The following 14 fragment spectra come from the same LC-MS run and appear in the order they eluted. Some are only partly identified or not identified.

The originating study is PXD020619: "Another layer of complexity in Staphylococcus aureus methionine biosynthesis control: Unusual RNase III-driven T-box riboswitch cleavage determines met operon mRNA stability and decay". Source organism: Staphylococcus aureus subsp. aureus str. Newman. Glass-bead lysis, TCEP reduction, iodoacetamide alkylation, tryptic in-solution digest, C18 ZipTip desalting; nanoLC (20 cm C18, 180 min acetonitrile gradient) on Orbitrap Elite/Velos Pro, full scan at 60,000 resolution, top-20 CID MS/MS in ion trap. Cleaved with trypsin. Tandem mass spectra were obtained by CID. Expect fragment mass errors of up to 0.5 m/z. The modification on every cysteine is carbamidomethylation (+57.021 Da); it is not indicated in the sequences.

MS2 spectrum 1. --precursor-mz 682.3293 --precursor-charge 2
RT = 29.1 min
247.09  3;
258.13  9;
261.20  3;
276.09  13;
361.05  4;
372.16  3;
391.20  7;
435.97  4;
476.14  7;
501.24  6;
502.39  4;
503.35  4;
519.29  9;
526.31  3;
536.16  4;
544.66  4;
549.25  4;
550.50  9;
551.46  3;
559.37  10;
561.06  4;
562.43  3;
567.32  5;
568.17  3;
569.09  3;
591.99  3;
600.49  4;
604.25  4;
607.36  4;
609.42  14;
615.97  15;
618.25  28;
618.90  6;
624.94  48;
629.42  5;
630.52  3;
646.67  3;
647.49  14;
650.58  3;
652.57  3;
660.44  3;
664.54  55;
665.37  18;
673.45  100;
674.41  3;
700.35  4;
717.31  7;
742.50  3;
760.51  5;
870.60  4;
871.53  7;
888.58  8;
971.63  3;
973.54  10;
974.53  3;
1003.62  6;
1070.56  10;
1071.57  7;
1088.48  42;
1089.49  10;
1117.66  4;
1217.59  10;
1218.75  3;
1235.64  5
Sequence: DMNDQLKKDEK [near certain, 99%]
Chemical formula: C55H94N16O22S; Matched intensity: 67%; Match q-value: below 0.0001; Neutral mass: 1362.644 Da
Identified fragments: b2 at 247.09 | y2-H2O at 258.13 | y2 at 276.09 | b3 at 361.05 | y3 at 391.20 | b4 at 476.14 | y4-H2O at 501.24 | y4 at 519.29 | y9-H2O²⁺ at 550.50 | y9²⁺ at 559.37 | b5 at 604.25 | b10²⁺ at 609.42 | y10-H2O²⁺ at 615.97 | y10²⁺ at 624.94 | y5-H2O at 629.42 | y5-H2O+i at 630.52 | y5 at 647.49 | p-H2O²⁺ at 673.45 | b6-NH3 at 700.35 | b6 at 717.31 | y6-H2O at 742.50 | y6 at 760.51 | y7-H2O at 870.60 | y7-NH3 at 871.53 | y7 at 888.58 | b8 at 973.54 | b8+i at 974.53 | y8 at 1003.62 | b9-H2O at 1070.56 | b9 at 1088.48 | b9+i at 1089.49 | y9 at 1117.66 | b10 at 1217.59 | b10+i at 1218.75

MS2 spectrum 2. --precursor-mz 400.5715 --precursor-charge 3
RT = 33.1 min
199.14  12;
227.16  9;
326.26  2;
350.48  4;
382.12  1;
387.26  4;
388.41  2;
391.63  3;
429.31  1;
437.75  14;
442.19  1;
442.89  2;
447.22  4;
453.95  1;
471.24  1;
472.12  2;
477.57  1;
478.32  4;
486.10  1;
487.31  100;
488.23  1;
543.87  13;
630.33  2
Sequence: LLVTSEKPGAGK [very likely, 90%]
Chemical formula: C53H94N14O17; Matched intensity: 84%; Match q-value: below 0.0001; Neutral mass: 1198.693 Da
Identified fragments: a2 at 199.14 | b2 at 227.16 | y8²⁺ at 387.26 | y9²⁺ at 437.75 | y10-H2O²⁺ at 478.32 | y10²⁺ at 487.31 | y11²⁺ at 543.87

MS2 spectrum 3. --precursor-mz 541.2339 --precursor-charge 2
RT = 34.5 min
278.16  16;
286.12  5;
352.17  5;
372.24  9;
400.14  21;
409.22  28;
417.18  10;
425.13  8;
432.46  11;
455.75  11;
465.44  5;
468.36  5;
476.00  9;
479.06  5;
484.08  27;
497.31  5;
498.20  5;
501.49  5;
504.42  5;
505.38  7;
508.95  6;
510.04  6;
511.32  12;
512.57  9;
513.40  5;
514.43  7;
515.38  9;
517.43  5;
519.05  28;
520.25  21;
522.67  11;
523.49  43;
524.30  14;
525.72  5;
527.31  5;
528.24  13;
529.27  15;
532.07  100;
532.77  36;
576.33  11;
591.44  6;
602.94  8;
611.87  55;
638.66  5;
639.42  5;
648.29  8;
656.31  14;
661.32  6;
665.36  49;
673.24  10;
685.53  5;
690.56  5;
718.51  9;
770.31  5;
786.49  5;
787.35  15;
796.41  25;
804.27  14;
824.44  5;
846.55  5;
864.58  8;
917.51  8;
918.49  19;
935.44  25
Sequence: GGGNMQQMMK [near certain, 99%]
Chemical formula: C41H72N14O14S3; Matched intensity: 43%; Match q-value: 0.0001; Neutral mass: 1080.453 Da
Identified fragments: y2 at 278.16 | b4 at 286.12 | b5-NH3 at 400.14 | y3 at 409.22 | b5 at 417.18 | y7²⁺ at 455.75 | b6-H2O at 527.31 | b6-NH3 at 528.24 | p-H2O²⁺ at 532.07 | y5-NH3 at 648.29 | b7-NH3 at 656.31 | y5 at 665.36 | b7 at 673.24 | b8-NH3 at 787.35 | y6 at 796.41 | b8 at 804.27 | b9-H2O at 917.51 | b9 at 935.44

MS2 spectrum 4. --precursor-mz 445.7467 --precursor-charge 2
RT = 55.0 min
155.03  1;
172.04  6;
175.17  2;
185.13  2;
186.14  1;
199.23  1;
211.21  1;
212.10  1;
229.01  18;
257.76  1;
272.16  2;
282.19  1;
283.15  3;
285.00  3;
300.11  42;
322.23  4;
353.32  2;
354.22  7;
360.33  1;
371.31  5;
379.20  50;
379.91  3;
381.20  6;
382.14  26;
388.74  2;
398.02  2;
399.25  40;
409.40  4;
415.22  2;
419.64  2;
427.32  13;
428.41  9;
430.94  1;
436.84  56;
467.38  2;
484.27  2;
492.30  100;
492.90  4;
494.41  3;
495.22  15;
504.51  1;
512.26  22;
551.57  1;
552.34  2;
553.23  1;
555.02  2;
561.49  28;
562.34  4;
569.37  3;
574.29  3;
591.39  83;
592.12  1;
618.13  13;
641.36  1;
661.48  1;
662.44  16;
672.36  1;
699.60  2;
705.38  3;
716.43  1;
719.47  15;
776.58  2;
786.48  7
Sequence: NGGAVIGFR [near certain, 99%]
Chemical formula: C39H63N13O11; Matched intensity: 79%; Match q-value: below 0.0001; Neutral mass: 889.479 Da
Identified fragments: b2 at 172.04 | b3 at 229.01 | a4 at 272.16 | b4-NH3 at 283.15 | b4 at 300.11 | y2 at 322.23 | a5 at 371.31 | y3 at 379.20 | b5-H2O at 381.20 | b5-NH3 at 382.14 | y8²⁺ at 388.74 | b5 at 399.25 | p-H2O²⁺ at 436.84 | a6 at 484.27 | y4 at 492.30 | b6-H2O at 494.41 | b6-NH3 at 495.22 | b6 at 512.26 | b7 at 569.37 | y5-NH3 at 574.29 | y5 at 591.39 | y6 at 662.44 | y7 at 719.47 | y8 at 776.58

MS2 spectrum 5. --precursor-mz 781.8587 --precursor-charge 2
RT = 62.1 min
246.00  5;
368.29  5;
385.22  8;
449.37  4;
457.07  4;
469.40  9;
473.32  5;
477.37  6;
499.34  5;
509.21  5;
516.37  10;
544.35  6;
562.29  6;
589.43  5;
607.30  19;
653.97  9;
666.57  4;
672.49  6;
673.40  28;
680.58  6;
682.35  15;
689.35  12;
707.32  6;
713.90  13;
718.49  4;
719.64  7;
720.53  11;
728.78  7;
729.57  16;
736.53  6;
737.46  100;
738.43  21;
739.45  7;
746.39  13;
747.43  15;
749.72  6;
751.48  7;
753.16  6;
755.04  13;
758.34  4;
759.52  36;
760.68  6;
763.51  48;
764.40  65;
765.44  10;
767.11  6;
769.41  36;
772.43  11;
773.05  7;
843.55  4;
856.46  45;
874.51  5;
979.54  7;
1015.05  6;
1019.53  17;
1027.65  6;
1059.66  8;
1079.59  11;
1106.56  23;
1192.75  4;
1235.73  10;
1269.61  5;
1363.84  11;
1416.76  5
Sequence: AQQESYSPYSQFK [near certain, 99%]
Chemical formula: C70H99N17O24; Matched intensity: 45%; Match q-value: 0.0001; Neutral mass: 1561.703 Da
Identified fragments: y6²⁺ at 385.22 | y4 at 509.21 | a5 at 516.37 | b5 at 544.35 | y5 at 672.49 | y11-H2O²⁺ at 673.40 | y11²⁺ at 682.35 | b6-H2O at 689.35 | b6 at 707.32 | y12-H2O²⁺ at 737.46 | y12²⁺ at 746.39 | y6-H2O at 751.48 | y6 at 769.41 | p-H2O²⁺ at 773.05 | y7 at 856.46 | b8-NH3 at 874.51 | y8 at 1019.53 | y9 at 1106.56 | y10 at 1235.73 | b11 at 1269.61 | y11 at 1363.84 | b12 at 1416.76

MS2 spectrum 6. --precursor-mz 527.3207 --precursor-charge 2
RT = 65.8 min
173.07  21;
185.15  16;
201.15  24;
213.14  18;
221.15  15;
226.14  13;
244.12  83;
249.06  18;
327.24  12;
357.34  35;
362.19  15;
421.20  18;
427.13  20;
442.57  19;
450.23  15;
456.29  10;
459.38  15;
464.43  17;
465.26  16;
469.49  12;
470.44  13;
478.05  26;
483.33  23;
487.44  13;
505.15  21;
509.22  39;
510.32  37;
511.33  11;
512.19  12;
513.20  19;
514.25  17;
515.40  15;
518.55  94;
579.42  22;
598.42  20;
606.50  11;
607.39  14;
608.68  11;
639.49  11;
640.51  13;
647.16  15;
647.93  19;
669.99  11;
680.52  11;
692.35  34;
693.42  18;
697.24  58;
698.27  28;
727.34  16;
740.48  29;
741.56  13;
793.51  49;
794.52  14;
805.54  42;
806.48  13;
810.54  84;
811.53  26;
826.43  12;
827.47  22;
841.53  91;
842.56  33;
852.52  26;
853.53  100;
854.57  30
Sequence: VLNEQLIPK [near certain, 99%]
Chemical formula: C48H84N12O14; Matched intensity: 39%; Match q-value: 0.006; Neutral mass: 1052.627 Da
Identified fragments: a2 at 185.15 | b2 at 213.14 | y2 at 244.12 | b3 at 327.24 | y3 at 357.34 | b4 at 456.29 | y4 at 470.44 | y8²⁺ at 478.05 | p-H2O²⁺ at 518.55 | y5 at 598.42 | y6 at 727.34 | b7-NH3 at 793.51 | b7-NH3+i at 794.52 | b7 at 810.54 | b7+i at 811.53 | y7 at 841.53 | y7+i at 842.56

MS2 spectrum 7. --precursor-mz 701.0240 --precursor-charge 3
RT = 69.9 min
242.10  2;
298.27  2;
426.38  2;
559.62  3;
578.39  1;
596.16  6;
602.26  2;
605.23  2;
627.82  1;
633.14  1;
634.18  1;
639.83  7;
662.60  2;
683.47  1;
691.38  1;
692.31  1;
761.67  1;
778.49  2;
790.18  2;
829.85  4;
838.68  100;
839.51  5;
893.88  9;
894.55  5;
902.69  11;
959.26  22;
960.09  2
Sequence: AIIQPGGSIKDQDSIDMANK [near certain, 99%]
Chemical formula: C88H149N25O32S; Matched intensity: 81%; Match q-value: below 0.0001; Neutral mass: 2100.050 Da
Identified fragments: b3 at 298.27 | b4 at 426.38 | y5 at 578.39 | y18³⁺ at 639.83 | b13²⁺ at 662.60 | y7 at 778.49 | y15²⁺ at 790.18 | y16²⁺ at 838.68 | y17-H2O²⁺ or y17-NH3²⁺ at 893.88 | y17²⁺ at 902.69 | y18²⁺ at 959.26

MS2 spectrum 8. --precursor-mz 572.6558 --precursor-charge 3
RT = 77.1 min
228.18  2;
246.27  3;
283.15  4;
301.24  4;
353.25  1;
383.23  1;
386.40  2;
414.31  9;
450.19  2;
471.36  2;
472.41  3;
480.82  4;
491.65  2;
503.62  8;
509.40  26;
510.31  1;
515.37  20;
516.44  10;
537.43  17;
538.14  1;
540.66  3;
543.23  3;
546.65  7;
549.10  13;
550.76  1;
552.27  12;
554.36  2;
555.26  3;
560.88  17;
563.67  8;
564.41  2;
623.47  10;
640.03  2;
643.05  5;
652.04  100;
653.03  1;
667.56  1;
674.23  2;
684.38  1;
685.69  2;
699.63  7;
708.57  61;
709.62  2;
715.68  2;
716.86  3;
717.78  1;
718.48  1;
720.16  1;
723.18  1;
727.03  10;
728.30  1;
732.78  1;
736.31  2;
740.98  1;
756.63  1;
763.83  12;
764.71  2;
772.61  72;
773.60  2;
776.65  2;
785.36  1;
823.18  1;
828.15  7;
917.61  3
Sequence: ATQLGTIANETIKEVK [near certain, 99%]
Chemical formula: C74H130N20O26; Matched intensity: 65%; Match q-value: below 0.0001; Neutral mass: 1714.946 Da
Identified fragments: y2 at 246.27 | b3-H2O at 283.15 | b3 at 301.24 | b4 at 414.31 | b5 at 471.36 | y8²⁺ at 480.82 | y14³⁺ at 515.37 | y15³⁺ at 549.10 | b6-NH3 at 555.26 | y11²⁺ at 623.47 | y12-H2O²⁺ at 643.05 | y12²⁺ at 652.04 | y13²⁺ at 708.57 | b14-H2O²⁺ at 727.03 | b14²⁺ at 736.31 | y14-H2O²⁺ or y14-NH3²⁺ at 763.83 | y14²⁺ at 772.61

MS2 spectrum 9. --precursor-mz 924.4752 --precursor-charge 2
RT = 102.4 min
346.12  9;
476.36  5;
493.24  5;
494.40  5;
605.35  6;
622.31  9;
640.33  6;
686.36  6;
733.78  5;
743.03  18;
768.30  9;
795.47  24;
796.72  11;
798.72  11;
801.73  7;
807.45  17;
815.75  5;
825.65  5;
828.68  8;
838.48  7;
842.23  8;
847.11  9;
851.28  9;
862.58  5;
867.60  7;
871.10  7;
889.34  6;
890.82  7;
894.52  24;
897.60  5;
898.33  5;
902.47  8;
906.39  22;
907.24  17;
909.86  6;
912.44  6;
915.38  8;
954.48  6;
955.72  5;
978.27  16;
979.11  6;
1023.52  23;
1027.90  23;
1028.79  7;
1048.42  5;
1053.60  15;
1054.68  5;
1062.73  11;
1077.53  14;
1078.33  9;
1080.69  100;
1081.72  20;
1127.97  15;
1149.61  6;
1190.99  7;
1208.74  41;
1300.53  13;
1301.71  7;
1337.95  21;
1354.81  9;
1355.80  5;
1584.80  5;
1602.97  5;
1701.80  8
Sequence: FSEFEKGEVSTLFTVK [near certain, 99%]
Chemical formula: C86H130N18O27; Matched intensity: 58%; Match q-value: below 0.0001; Neutral mass: 1846.936 Da
Identified fragments: b3-H2O at 346.12 | y4-H2O at 476.36 | b4-H2O at 493.24 | y4 at 494.40 | b5-H2O at 622.31 | b5 at 640.33 | y13²⁺ at 743.03 | b6 at 768.30 | y7 at 795.47 | y14-H2O²⁺ at 798.72 | b7-H2O or y14²⁺ at 807.45 | b7 at 825.65 | y15²⁺ at 851.28 | y8 at 894.52 | b8 at 954.48 | y9 at 1023.52 | b9 at 1053.60 | b9+i at 1054.68 | y10-H2O at 1062.73 | y10 at 1080.69 | y10+i at 1081.72 | y11 at 1208.74 | y12 at 1337.95 | b12 at 1354.81 | b12+i at 1355.80 | b14-H2O at 1584.80 | b14 at 1602.97 | b15 at 1701.80

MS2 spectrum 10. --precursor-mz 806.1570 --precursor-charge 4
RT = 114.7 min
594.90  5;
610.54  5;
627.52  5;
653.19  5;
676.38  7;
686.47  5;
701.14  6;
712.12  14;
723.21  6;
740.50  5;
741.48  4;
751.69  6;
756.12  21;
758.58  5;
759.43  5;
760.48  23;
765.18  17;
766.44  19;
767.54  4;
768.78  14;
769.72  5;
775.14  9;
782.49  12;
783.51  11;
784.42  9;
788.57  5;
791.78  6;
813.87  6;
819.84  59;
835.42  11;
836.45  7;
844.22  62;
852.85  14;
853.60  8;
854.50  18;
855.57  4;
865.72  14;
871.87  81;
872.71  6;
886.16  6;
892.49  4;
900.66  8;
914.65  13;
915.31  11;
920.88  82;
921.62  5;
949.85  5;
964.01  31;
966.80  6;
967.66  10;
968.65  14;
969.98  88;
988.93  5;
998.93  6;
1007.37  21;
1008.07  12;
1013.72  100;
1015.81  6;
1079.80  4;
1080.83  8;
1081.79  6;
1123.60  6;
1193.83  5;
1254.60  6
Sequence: AIMFFGVPNSKDDIGTGAYIHDGVIQQATR [very likely, 90%]
Chemical formula: C143H221N39O44S; Matched intensity: 47%; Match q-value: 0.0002; Neutral mass: 3220.599 Da
Identified fragments: b13²⁺ at 712.12 | y14²⁺ at 765.18 | b7 at 766.44 | b7+i at 767.54 | b14²⁺ at 768.78 | y23³⁺ at 819.84 | y16²⁺ at 844.22 | y8-H2O at 854.50 | y8-H2O+i at 855.57 | y25³⁺ at 871.87 | y17²⁺ at 900.66 | y26³⁺ at 920.88 | y27³⁺ at 969.98

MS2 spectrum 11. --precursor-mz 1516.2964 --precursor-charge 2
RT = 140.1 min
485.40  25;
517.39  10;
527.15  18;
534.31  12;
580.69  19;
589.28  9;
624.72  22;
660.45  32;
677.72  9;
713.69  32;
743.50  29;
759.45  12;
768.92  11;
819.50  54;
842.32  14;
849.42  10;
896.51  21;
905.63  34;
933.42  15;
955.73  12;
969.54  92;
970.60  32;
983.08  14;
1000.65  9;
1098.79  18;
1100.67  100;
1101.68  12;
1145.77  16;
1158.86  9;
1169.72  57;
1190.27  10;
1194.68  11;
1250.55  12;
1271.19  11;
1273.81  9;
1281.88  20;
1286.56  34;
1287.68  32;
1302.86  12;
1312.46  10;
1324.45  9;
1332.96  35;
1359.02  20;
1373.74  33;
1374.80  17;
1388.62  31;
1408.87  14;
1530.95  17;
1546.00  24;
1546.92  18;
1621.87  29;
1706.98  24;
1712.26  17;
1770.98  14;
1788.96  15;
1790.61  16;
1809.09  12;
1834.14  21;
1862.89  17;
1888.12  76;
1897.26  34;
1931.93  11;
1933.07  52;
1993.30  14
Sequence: LAIAPTQSISYVQNATSSVMPIVDQIER [very likely, 90%]
Chemical formula: C132H219N35O44S; Matched intensity: 32%; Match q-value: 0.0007; Neutral mass: 3030.578 Da
Identified fragments: y5 at 660.45 | y6 at 759.45 | y8 at 969.54 | y8+i at 970.60 | y9 at 1100.67 | y9+i at 1101.68 | b11 at 1145.77 | y11 at 1286.56 | y11+i at 1287.68 | y12 at 1373.74 | y12+i at 1374.80 | y14 at 1546.00 | y14+i at 1546.92 | y16-NH3 at 1770.98 | b19 at 1931.93

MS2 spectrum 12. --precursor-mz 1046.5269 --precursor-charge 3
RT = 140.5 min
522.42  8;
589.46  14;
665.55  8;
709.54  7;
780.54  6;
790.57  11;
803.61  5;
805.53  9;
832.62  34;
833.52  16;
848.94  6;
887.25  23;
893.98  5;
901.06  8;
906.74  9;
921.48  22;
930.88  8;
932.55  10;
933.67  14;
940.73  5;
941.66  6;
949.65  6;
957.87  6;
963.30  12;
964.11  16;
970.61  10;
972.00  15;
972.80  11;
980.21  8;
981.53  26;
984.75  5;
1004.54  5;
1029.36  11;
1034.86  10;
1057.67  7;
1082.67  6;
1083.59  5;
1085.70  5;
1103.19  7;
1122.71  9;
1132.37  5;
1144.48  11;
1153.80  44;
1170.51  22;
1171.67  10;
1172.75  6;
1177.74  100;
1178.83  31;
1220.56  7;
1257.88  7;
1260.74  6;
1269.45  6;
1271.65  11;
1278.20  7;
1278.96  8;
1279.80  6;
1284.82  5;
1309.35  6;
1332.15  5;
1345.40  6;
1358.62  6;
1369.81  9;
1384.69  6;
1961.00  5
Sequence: FYLDLNKYISSQADNSTPFTPNVSLFR [very likely, 90%]
Chemical formula: C144H213N35O44; Matched intensity: 54%; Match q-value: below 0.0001; Neutral mass: 3136.559 Da
Identified fragments: y4 at 522.42 | y10²⁺ at 589.46 | y7 at 832.62 | b15²⁺ at 887.25 | b16-H2O²⁺ at 921.48 | b16²⁺ at 930.88 | y8 at 933.67 | b17-H2O²⁺ at 972.00 | y18²⁺ at 984.75 | b8 at 1057.67 | b19²⁺ at 1103.19 | y20²⁺ at 1122.71 | b20²⁺ at 1153.80 | b9 at 1170.51 | b9+i at 1171.67 | y10 at 1177.74 | y10+i at 1178.83 | b10 at 1257.88 | y11-H2O at 1260.74 | y11 at 1278.96 | y11+i at 1279.80 | b17 at 1961.00

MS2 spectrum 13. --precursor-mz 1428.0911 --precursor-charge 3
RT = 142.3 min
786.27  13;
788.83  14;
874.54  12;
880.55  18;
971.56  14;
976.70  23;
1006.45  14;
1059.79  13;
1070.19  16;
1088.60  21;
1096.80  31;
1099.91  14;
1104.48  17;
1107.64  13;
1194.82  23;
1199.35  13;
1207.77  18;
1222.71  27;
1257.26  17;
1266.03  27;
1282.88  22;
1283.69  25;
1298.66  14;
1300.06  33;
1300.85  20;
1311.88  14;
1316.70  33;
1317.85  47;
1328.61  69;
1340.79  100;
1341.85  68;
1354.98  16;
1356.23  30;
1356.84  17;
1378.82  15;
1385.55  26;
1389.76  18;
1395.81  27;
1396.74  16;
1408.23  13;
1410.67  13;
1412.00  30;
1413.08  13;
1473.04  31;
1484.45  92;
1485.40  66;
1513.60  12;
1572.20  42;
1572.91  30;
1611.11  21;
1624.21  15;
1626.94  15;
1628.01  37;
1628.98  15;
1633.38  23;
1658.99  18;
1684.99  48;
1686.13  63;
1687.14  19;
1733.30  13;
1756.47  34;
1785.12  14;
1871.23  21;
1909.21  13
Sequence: TVQEAKDFVNALPTLPDSKEVESVICAPAIQLDALTTAVK [toss-up, 60%] or something unlisted [toss-up, 40%]
Neutral mass: 4281.251 Da
Identified fragments: y10 at 1059.79 | b12-H2O at 1298.66 | b24²⁺ at 1300.06 | b12 at 1316.70 | y25²⁺ at 1328.61 | y13 at 1340.79 | y13+i at 1341.85 | b25²⁺ at 1356.23 | b13-H2O at 1395.81 | b13-H2O+i at 1396.74 | y14 at 1412.00 | y14+i at 1413.08 | y15 at 1572.20 | b15 at 1628.01 | b15+i at 1628.98 | y16 at 1684.99 | b32²⁺ at 1733.30 | y18 at 1871.23

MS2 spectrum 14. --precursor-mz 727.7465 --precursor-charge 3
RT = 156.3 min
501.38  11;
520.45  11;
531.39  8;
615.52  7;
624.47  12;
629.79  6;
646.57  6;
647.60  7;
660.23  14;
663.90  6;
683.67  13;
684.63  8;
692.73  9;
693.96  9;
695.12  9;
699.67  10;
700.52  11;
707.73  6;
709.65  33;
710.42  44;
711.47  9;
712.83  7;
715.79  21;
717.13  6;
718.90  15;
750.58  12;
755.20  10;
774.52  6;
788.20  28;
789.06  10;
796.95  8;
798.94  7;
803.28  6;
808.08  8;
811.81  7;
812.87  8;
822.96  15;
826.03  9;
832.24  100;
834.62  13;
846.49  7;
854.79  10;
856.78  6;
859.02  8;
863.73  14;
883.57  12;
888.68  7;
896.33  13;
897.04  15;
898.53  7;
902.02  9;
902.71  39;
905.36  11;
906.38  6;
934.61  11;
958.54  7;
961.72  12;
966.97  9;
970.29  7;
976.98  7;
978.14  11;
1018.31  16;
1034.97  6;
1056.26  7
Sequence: ELYLPAAATFAVAIETFLIK [very likely, 90%]
Chemical formula: C106H165N21O28; Matched intensity: 26%; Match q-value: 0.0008; Neutral mass: 2180.218 Da
Identified fragments: b4-H2O at 501.38 | y4 at 520.45 | b12²⁺ at 624.47 | b13²⁺ at 660.23 | y6 at 750.58 | y16²⁺ at 832.24 | y7 at 863.73 | y17²⁺ at 888.68 | b17²⁺ at 905.36 | y8 at 934.61 | y18²⁺ at 970.29